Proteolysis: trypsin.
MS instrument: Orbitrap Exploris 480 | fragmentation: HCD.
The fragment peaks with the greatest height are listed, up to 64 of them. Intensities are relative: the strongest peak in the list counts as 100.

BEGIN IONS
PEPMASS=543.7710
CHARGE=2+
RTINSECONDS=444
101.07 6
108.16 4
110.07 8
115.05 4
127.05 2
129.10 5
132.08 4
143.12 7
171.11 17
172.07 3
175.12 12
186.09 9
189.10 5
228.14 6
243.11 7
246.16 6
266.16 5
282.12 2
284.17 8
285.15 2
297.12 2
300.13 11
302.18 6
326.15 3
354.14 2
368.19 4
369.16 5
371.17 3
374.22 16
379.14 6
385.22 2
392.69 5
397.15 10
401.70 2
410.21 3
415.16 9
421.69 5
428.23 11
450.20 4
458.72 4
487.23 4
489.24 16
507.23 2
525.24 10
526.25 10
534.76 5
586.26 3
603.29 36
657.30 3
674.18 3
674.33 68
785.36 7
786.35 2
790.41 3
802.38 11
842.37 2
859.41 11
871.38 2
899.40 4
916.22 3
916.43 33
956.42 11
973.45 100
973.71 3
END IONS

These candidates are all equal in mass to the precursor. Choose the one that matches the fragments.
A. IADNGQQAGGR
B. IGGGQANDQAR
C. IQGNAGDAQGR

Answer: B
b and y ions matched: 3 for A, 16 for B and 5 for C.

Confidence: 99%
Peak assignments: 101.07 (Imm-Q) | 115.05 (internal-GG) | 143.12 (a2) | 171.11 (b2) | 172.07 (internal-GGG) | 175.12 (y1) | 186.09 (internal-GQ) | 228.14 (b3) | 243.11 (internal-GGQ) | 246.16 (y2) | 285.15 (b4) | 300.13 (internal-GGGQ) | 371.17 (internal-GQAN) | 374.22 (y3) | 392.69 (y7-H2O++) | 401.70 (y7++) | 421.69 (y8-NH3++) | 450.20 (y9-NH3++) | 458.72 (y9++) | 487.23 (y10++) | 489.24 (y4) | 534.76 (precursor-H2O++) | 586.26 (y5-NH3) | 603.29 (y5) | 657.30 (y6-NH3) | 674.33 (y6) | 785.36 (y7-NH3) | 802.38 (y7) | 859.41 (y8) | 899.40 (y9-NH3) | 916.43 (y9) | 956.42 (y10-NH3) | 973.45 (y10)